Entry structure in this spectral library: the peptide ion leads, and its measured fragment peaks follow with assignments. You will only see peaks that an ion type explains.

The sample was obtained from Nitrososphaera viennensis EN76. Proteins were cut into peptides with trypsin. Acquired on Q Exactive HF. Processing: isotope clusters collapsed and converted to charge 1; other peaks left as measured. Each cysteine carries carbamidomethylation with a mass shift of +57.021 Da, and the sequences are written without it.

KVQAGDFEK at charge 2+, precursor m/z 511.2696
> 72.0813=17 imm V
> 84.0445=3 imm E-H2O
> 84.0811=65 imm K-NH3
> 101.1073=10 a1
> 102.0551=8 imm E
> 120.0808=5 imm F
> 129.1022=100 y1-H2O
> 130.0863=15 y1-NH3
> 147.1126=32 y1
> 228.1705=6 b2
> 258.1442=3 y2-H2O
> 276.1554=4 y2
> 423.2233=14 y3
> 595.2695=7 y5
> 599.3135=10 b6
> 666.3073=10 y6
> 777.3403=18 y7-NH3
> 794.3670=18 y7
> 893.4340=20 y8
Posterior probability: 99%